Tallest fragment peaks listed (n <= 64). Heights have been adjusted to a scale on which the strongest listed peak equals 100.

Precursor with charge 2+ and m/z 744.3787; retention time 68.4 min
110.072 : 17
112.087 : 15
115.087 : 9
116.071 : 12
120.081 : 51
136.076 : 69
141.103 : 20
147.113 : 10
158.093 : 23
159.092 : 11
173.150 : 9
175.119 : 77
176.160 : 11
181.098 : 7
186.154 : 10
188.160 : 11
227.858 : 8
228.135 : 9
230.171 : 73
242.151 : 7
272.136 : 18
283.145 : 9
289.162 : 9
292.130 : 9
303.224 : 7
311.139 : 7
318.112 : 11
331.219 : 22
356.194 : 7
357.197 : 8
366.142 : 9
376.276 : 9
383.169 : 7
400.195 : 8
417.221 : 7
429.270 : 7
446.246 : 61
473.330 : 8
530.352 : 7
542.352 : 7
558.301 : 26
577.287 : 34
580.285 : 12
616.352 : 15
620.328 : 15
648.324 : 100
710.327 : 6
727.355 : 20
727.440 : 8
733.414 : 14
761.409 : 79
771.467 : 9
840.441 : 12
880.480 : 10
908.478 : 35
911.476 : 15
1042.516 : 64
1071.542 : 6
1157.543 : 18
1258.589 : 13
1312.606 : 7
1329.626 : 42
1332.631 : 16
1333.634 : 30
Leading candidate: (+229.16)-TDMAIFYQNR, 0.99
Mods: a TMT 6/10/11-plex tag on the N-terminus | Formula: C63[13C]4H103N16[15N]O19S | Error: -0.9 ppm | Backbone bonds with an ion: 9 of 9 | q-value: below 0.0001 | Neutral mass: 1486.743 Da | Residues whose order the peaks leave open: none
Peak labels: 112.09 [imm(R-NH3)], 120.08 [imm(F)], 136.08 [imm(Y)], 158.09 [y1-NH3], 175.12 [y1], 230.17 [tag ion], 272.14 [y2-NH3], 283.15 [internal FY-CO], 289.16 [y2], 292.13 [internal YQ], 303.22 [a1], 311.14 [internal FY], 318.11 [internal DMA], 331.22 [b1], 400.20 [y3-NH3], 417.22 [y3], 446.25 [b2], 577.29 [b3], 580.29 [y4], 620.33 [a4], 648.32 [b4], 710.33 [y5-NH3], 727.36 [y5], 733.41 [a5], 761.41 [b5], 840.44 [y6], 880.48 [a6], 908.48 [b6], 911.48 [y7], 1042.52 [y8], 1071.54 [b7], 1157.54 [y9]

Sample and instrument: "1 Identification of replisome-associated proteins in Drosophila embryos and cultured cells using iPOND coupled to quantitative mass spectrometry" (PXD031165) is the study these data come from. Sample species: Drosophila melanogaster. Sample details: extract: iPOND streptavidin pull-down of EdU-labelled nascent chromatin; multiplexed conditions: EdU pulse and thymidine chase replicates. enzyme=trypsin. For these spectra the fragmentation method was HCD.